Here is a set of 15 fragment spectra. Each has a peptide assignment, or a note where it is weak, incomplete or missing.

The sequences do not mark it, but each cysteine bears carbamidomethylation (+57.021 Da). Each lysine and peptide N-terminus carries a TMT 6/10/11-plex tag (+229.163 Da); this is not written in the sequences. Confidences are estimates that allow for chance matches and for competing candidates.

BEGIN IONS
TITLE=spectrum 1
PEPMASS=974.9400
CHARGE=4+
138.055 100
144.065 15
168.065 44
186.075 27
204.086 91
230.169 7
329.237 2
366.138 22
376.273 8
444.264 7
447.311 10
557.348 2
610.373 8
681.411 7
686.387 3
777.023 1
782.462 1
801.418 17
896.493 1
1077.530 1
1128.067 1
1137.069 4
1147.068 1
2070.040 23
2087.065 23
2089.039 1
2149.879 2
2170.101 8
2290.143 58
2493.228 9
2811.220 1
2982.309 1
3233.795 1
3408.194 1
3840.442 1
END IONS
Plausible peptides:
- VDLEDFENNTAYAK plus an N-glycan near 1810 Da; its composition is open (fairly high, 90%)
Fragment matches: 138.055 HexNAc fragment, 144.065 HexNAc fragment, 168.065 HexNAc-2H2O, 186.075 HexNAc-H2O, 204.086 HexNAc, 230.169 cleaved tag, 329.237 b1+, 366.138 HexHexNAc, 376.273 y1+, 444.264 b2+, 447.311 y2+, 557.348 b3+, 610.373 y3+, 681.411 y4+, 686.387 b4+, 782.462 y5+, 801.418 b5+, 896.493 y6+, 1077.530 b7+, 2087.065 Y0+, 2290.143 Y1+, 2493.228 Y2+

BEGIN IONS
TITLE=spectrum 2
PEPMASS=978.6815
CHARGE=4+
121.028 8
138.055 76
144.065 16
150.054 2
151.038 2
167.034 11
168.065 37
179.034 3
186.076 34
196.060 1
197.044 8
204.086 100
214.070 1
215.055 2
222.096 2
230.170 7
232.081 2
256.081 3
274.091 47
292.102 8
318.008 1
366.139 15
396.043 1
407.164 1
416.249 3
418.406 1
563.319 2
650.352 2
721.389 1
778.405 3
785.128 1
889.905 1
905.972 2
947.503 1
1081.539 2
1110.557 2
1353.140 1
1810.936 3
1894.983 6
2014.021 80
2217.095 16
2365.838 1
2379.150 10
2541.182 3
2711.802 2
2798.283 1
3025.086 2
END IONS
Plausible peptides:
- WFSAGLASNSSWLR, glycosylated (about 2101 Da of glycan, composition uncertain) (fairly high, 90%)
Fragment matches: 138.055 HexNAc fragment, 144.065 HexNAc fragment, 168.065 HexNAc-2H2O, 186.076 HexNAc-H2O, 204.086 HexNAc, 230.170 cleaved tag, 274.091 NeuAc-H2O, 292.102 NeuAc, 366.139 HexHexNAc, 416.249 b1+, 563.319 b2+, 650.352 b3+, 721.389 b4+, 778.405 b5+, 905.972 Y0++, 1810.936 Y0+, 2014.021 Y1+, 2217.095 Y2+, 2379.150 Y3+

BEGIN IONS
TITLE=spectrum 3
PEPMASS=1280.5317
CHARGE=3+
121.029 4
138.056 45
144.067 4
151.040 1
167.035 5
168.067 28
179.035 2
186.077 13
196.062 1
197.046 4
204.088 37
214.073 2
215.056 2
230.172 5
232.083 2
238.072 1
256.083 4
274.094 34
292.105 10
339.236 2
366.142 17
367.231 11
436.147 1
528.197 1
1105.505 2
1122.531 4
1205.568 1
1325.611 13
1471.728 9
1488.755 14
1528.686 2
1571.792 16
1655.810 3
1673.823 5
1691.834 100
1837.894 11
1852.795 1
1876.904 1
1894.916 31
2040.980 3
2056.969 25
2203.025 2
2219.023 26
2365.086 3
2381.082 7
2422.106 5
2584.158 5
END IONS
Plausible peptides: unidentified

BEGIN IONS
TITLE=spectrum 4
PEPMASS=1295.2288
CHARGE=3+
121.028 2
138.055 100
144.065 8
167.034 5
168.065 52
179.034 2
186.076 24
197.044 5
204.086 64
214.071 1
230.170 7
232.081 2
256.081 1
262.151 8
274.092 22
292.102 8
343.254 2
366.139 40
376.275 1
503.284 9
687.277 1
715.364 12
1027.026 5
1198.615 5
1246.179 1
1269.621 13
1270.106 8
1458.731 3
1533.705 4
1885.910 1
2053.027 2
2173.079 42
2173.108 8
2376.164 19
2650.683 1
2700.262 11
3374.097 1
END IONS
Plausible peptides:
- LCPDCPLLAPLN[+1913.6770]DSR (fairly high, 90%)
Modifications: an N-glycan of composition HexNAc4Hex5NeuAc1 on N12
Calculated monoisotopic mass: 3882.6734 Da
Precursor mass error: -2.3 ppm
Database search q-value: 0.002
Order taken from the database: P3-D4, C5-L8, A9-D13, S14-R15
Fragment matches: 138.055 HexNAc fragment, 144.065 HexNAc fragment, 168.065 HexNAc-2H2O, 186.076 HexNAc-H2O, 204.086 HexNAc, 230.170 cleaved tag, 262.151 y2+, 274.092 NeuAc-H2O, 292.102 NeuAc, 343.254 b1+, 366.139 HexHexNAc, 503.284 b2+, 715.364 b4+, 1198.615 b8+, 1269.621 Y3++, 2173.079 Y1+, 2376.164 Y2+, 2700.262 Y4+

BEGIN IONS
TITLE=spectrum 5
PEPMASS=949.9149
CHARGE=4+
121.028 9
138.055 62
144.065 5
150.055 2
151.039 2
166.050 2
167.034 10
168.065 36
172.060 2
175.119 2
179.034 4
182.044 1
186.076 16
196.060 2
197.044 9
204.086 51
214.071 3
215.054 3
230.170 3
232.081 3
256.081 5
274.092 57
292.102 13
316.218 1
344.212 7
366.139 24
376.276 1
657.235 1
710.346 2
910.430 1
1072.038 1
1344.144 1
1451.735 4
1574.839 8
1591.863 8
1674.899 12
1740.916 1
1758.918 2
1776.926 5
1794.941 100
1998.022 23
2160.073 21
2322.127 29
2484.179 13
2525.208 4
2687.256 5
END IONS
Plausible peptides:
- NPN[+2204.7724]LTISFTAER (fairly high, 90%)
Modifications: an N-glycan of composition HexNAc4Hex5NeuAc2 on N3
Calculated monoisotopic mass: 3795.6293 Da
Precursor mass error: +0.3 ppm
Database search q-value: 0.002
Order taken from the database: P2-I6, S7-E11
Fragment matches: 138.055 HexNAc fragment, 144.065 HexNAc fragment, 168.065 HexNAc-2H2O, 175.119 y1+, 186.076 HexNAc-H2O, 204.086 HexNAc, 230.170 cleaved tag, 274.092 NeuAc-H2O, 292.102 NeuAc, 316.218 a1+, 344.212 b1+, 366.139 HexHexNAc, 657.235 HexHexNAcNeuAc, 710.346 y6+, 1591.863 Y0+, 1794.941 Y1+, 1998.022 Y2+, 2160.073 Y3+, 2322.127 Y4+, 2484.179 Y5+

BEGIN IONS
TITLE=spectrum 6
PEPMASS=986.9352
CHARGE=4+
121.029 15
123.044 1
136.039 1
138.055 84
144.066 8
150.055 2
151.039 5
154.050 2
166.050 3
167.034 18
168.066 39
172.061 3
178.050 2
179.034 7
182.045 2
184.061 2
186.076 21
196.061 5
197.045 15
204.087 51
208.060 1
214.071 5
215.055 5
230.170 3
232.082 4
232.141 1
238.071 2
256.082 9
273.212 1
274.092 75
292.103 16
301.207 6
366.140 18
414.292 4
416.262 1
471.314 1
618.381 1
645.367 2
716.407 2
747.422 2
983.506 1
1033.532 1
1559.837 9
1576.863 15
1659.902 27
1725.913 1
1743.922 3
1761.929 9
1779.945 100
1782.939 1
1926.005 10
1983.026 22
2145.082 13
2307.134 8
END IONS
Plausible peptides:
- ALGFENATQALGR carrying about 2368 Da of N-glycan of unsettled composition (fairly high, 90%)
Fragment matches: 138.055 HexNAc fragment, 144.066 HexNAc fragment, 168.066 HexNAc-2H2O, 186.076 HexNAc-H2O, 204.087 HexNAc, 230.170 cleaved tag, 232.141 y2+, 273.212 a1+, 274.092 NeuAc-H2O, 292.103 NeuAc, 301.207 b1+, 366.140 HexHexNAc, 414.292 b2+, 416.262 y4+, 471.314 b3+, 618.381 b4+, 645.367 y6+, 716.407 y7+, 747.422 b5+, 1576.863 Y0+, 1779.945 Y1+, 1926.005 Y1+Fuc+, 1983.026 Y2+, 2145.082 Y3+, 2307.134 Y4+

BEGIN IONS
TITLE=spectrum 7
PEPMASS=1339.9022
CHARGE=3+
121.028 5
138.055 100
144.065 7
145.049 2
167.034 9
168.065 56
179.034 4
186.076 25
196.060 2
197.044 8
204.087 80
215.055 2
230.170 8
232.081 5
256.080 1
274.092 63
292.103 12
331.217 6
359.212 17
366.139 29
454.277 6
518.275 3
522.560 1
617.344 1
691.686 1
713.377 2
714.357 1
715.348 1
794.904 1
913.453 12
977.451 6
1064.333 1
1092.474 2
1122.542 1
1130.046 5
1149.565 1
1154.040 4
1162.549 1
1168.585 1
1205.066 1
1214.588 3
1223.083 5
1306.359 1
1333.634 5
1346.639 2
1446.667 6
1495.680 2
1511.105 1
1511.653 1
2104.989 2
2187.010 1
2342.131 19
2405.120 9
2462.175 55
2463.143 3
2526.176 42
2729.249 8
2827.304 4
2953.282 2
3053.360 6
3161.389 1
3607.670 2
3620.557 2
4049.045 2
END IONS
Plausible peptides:
- EPGSNVTMSVDAECVPM[+15.9949]VR, glycosylated (about 1695 Da of glycan, composition uncertain) (fairly high, 90%)
Fragment matches: 138.055 HexNAc fragment, 144.065 HexNAc fragment, 168.065 HexNAc-2H2O, 186.076 HexNAc-H2O, 204.087 HexNAc, 230.170 cleaved tag, 274.092 NeuAc-H2O, 292.103 NeuAc, 331.217 a1+, 359.212 b1+, 366.139 HexHexNAc, 454.277 y4-CH4SO+, 518.275 y4+, 617.344 y5+, 713.377 y6-CH4SO+, 714.357 b5+, 913.453 y8-CH4SO+, 977.451 y8+, 1092.474 y9+, 1214.588 b10-NH3+, 1346.639 b11+, 1446.667 y13-CH4SO+, 2526.176 Y1+, 2729.249 Y2+, 3053.360 Y4+

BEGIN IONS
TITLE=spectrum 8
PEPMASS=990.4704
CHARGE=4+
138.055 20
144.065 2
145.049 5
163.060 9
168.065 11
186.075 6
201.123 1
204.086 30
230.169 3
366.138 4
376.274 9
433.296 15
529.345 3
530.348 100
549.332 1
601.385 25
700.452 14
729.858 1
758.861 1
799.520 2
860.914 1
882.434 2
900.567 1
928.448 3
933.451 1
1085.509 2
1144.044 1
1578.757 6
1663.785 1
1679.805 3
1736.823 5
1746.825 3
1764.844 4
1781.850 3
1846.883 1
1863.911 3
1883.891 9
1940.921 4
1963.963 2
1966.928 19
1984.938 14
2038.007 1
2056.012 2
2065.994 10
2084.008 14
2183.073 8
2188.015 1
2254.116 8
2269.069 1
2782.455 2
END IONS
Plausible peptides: none found

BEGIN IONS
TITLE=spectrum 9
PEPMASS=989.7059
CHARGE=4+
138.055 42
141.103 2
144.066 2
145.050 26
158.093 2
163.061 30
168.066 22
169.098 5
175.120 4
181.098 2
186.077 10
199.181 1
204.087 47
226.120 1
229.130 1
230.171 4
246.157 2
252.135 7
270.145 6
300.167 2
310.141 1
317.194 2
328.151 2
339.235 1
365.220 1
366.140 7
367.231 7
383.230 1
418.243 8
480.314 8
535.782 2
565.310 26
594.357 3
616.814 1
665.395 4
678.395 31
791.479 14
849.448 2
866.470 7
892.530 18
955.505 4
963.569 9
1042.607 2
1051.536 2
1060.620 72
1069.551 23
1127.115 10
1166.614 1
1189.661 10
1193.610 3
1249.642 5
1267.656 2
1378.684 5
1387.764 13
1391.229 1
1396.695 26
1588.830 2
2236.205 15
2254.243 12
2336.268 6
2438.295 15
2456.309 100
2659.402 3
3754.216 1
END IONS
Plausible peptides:
- HLN[+1702.5813]ASNPTEPATIIFTAAR (fairly high, 90%)
Modifications: an N-glycan of composition HexNAc2Hex8 on N3
Calculated monoisotopic mass: 3954.7930 Da
Precursor mass error: +0.4 ppm
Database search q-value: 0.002
Order taken from the database: S5-N6, P7-T8
Fragment matches: 138.055 HexNAc fragment, 141.103 internal PA-CO, 144.066 HexNAc fragment, 158.093 y1-NH3+, 168.066 HexNAc-2H2O, 169.098 internal PA, 175.120 y1+, 186.077 HexNAc-H2O, 204.087 HexNAc, 229.130 y2-NH3+, 230.171 cleaved tag, 246.157 y2+, 252.135 internal PAT-H2O, 270.145 internal PAT, 300.167 y3-NH3+, 310.141 internal PTE-H2O, 317.194 y3+, 328.151 internal PTE, 339.235 a1+, 366.140 HexHexNAc, 367.231 b1+, 383.230 internal PATI, 418.243 y4+, 480.314 b2+, 565.310 y5+, 594.357 b3+, 665.395 b4+, 678.395 y6+, 791.479 y7+, 849.448 b6-NH3+, 866.470 b6+, 892.530 y8+, 963.569 y9+, 1042.607 y10-H2O+, 1060.620 y10+, 1127.115 Y0++, 1189.661 y11+, 1193.610 b9+, 1387.764 y13+, 1588.830 y15+, 2456.309 Y1+, 2659.402 Y2+

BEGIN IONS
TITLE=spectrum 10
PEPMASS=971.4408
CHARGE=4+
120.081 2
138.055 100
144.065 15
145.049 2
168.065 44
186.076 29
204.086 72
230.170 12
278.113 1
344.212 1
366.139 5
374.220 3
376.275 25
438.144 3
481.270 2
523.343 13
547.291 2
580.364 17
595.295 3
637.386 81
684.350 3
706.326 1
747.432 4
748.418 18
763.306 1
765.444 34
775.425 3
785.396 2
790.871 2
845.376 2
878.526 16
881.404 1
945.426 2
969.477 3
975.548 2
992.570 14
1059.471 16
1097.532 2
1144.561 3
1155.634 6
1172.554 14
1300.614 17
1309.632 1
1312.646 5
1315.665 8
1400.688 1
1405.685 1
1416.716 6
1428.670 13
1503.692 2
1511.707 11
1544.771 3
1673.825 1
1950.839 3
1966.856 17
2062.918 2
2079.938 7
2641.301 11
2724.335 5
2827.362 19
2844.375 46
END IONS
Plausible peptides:
- NHTCNLQQTCYNLQGGFK plus an N-glycan near 1241 Da; its composition is open (fairly high, 90%)
Fragment matches: 120.081 Imm-F, 138.055 HexNAc fragment, 144.065 HexNAc fragment, 168.065 HexNAc-2H2O, 186.076 HexNAc-H2O, 204.086 HexNAc, 230.170 cleaved tag, 278.113 internal YN, 344.212 b1+, 366.139 HexHexNAc, 376.275 y1+, 438.144 internal CYN, 481.270 b2+, 523.343 y2+, 580.364 y3+, 637.386 y4+, 748.418 y5-NH3+, 765.444 y5+, 878.526 y6+, 969.477 b6+, 975.548 y7-NH3+, 992.570 y7+, 1097.532 b7+, 1155.634 y8+, 1315.665 y9+, 1416.716 y10+, 1544.771 y11+, 2641.301 Y0+, 2844.375 Y1+

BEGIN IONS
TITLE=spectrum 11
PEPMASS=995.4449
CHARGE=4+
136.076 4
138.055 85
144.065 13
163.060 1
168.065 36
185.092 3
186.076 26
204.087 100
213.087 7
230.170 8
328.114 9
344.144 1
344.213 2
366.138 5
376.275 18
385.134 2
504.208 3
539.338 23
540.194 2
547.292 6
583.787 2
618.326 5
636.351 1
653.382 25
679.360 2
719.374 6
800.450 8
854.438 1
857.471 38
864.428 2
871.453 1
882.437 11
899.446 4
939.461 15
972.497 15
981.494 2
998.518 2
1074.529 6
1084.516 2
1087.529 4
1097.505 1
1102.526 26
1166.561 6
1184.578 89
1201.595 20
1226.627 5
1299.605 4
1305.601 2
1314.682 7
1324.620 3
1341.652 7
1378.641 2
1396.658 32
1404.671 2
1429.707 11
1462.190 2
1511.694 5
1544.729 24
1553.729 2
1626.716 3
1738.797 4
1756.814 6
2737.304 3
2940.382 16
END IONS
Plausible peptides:
- NATYGYVLDDPDPDDGFNYK with an N-glycan of about 1241 Da, composition not settled (fairly high, 90%)
Fragment matches: 136.076 Imm-Y, 138.055 HexNAc fragment, 144.065 HexNAc fragment, 168.065 HexNAc-2H2O, 185.092 internal DP-CO, 186.076 HexNAc-H2O, 204.087 HexNAc, 213.087 internal DP, 230.170 cleaved tag, 328.114 internal DDP, 344.144 internal LDD, 344.213 b1+, 366.138 HexHexNAc, 376.275 y1+, 385.134 internal PDDG, 539.338 y2+, 540.194 internal PDPDD, 583.787 y8-H2O++, 636.351 y3-NH3+, 653.382 y3+, 679.360 b4+, 800.450 y4+, 857.471 y5+, 871.453 a6+, 899.446 b6+, 972.497 y6+, 981.494 b7-NH3+, 998.518 b7+, 1087.529 y7+, 1166.561 y8-H2O+, 1184.578 y8+, 1226.627 b9+, 1299.605 y9+, 1324.620 b10-NH3+, 1341.652 b10+, 1378.641 y10-H2O+, 1396.658 y10+, 1511.694 y11+, 1553.729 b12+, 1626.716 y12+, 2737.304 Y0+, 2940.382 Y1+

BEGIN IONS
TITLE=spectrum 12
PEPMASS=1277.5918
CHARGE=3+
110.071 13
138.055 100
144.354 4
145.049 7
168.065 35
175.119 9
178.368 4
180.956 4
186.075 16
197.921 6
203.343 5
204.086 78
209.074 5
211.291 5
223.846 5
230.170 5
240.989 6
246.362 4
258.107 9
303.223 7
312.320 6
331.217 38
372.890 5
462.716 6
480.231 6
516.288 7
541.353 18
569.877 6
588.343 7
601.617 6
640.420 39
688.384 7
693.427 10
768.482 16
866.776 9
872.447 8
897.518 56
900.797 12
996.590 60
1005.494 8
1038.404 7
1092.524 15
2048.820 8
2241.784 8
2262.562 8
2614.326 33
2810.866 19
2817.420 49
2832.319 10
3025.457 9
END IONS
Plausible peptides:
- TPLVQEVHQN[+1216.4229]FSAWCSQVVR (fairly high, 90%)
Modifications: an N-glycan of composition HexNAc2Hex5 on N10
Calculated monoisotopic mass: 3829.7553 Da
Precursor mass error: -0.5 ppm
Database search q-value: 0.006
Order taken from the database: P2-L3, H8-N10, A13-C15, S16-V19
Fragment matches: 110.071 Imm-H, 138.055 HexNAc fragment, 168.065 HexNAc-2H2O, 175.119 y1+, 186.075 HexNAc-H2O, 204.086 HexNAc, 230.170 cleaved tag, 258.107 internal QE, 303.223 a1+, 331.217 b1+, 541.353 b3+, 588.343 y5+, 640.420 b4+, 688.384 b10++, 768.482 b5+, 897.518 b6+, 996.590 b7+, 1005.494 y8+, 1092.524 y9+, 2614.326 Y0+, 2817.420 Y1+

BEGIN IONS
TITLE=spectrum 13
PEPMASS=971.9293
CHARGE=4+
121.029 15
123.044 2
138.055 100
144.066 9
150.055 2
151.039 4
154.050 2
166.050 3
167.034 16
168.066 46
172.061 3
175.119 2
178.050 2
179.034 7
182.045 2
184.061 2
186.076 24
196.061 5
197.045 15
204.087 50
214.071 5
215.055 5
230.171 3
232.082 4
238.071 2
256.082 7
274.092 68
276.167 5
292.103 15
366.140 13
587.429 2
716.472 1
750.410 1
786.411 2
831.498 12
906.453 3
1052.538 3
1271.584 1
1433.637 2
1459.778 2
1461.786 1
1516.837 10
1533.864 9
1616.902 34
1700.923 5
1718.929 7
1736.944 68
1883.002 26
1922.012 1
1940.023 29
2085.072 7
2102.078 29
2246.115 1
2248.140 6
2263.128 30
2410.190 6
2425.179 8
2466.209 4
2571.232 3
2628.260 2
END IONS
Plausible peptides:
- KEDALN[+2350.8304]ETR (fairly high, 90%)
Modifications: an N-glycan of composition HexNAc4Hex5Fuc1NeuAc2 on N6
Calculated monoisotopic mass: 3883.6868 Da
Precursor mass error: +0.3 ppm
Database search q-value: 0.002
Order taken from the database: A4-E7
Fragment matches: 138.055 HexNAc fragment, 144.066 HexNAc fragment, 168.066 HexNAc-2H2O, 175.119 y1+, 186.076 HexNAc-H2O, 204.087 HexNAc, 230.171 cleaved tag, 274.092 NeuAc-H2O, 276.167 y2+, 292.103 NeuAc, 366.140 HexHexNAc, 587.429 b1+, 716.472 b2+, 831.498 b3+, 1533.864 Y0+, 1736.944 Y1+, 1883.002 Y1+Fuc+, 1940.023 Y2+, 2102.078 Y3+

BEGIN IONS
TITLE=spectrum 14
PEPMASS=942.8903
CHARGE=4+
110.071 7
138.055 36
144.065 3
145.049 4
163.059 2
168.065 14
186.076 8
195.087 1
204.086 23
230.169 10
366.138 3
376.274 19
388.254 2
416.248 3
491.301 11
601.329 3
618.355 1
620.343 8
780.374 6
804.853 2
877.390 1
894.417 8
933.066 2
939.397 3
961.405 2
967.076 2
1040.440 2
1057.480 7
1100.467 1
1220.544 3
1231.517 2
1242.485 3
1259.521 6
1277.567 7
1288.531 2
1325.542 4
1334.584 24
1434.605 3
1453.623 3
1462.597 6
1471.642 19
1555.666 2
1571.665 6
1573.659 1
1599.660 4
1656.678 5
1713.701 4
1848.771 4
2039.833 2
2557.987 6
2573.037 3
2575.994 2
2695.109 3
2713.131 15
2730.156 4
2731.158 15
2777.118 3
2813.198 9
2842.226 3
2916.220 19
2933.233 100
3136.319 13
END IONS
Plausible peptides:
- WGQNCSCHHGGYYNCEDK plus an N-glycan near 1038 Da; its composition is open (fairly high, 90%)
Fragment matches: 110.071 Imm-H, 138.055 HexNAc fragment, 144.065 HexNAc fragment, 168.065 HexNAc-2H2O, 186.076 HexNAc-H2O, 195.087 internal HG, 204.086 HexNAc, 230.169 cleaved tag, 366.138 HexHexNAc, 376.274 y1+, 388.254 a1+, 416.248 b1+, 491.301 y2+, 601.329 b3+, 620.343 y3+, 780.374 y4+, 804.853 y11++, 877.390 y5-NH3+, 894.417 y5+, 1057.480 y6+, 1220.544 y7+, 1242.485 b8-NH3+, 1259.521 b8+, 1277.567 y8+, 1334.584 y9+, 1471.642 y10+, 2730.156 Y0+, 2933.233 Y1+, 3136.319 Y2+

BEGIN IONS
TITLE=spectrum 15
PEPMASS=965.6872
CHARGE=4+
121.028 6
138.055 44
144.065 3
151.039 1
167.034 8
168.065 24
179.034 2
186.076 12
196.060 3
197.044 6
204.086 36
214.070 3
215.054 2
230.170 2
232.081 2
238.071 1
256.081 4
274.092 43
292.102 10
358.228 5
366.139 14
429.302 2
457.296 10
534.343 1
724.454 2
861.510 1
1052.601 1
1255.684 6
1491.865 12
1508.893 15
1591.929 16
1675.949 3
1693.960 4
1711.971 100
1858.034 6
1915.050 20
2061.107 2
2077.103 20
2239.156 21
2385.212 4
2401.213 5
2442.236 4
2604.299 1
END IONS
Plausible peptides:
- QVPGLHN[+2350.8304]GTK (fairly high, 90%)
Modifications: an N-glycan of composition HexNAc4Hex5Fuc1NeuAc2 on N7
Calculated monoisotopic mass: 3858.7180 Da
Precursor mass error: +0.4 ppm
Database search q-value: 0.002
Order taken from the database: P3-L5, G8-K10
Fragment matches: 138.055 HexNAc fragment, 144.065 HexNAc fragment, 168.065 HexNAc-2H2O, 186.076 HexNAc-H2O, 204.086 HexNAc, 230.170 cleaved tag, 274.092 NeuAc-H2O, 292.102 NeuAc, 358.228 b1+, 366.139 HexHexNAc, 429.302 a2+, 457.296 b2+, 534.343 y3+, 724.454 b5+, 861.510 b6+, 1052.601 y8+, 1508.893 Y0+, 1711.971 Y1+, 1858.034 Y1+Fuc+, 1915.050 Y2+, 2061.107 Y2+Fuc+, 2077.103 Y3+, 2239.156 Y4+, 2401.213 Y5+

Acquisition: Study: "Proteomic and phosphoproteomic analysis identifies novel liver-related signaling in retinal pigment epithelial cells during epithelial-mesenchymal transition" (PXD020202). The sample analysed here came from Homo sapiens. Protease used: trypsin. Instrument used: Q Exactive. Charge deconvolution was applied to those fragments whose charge was readable.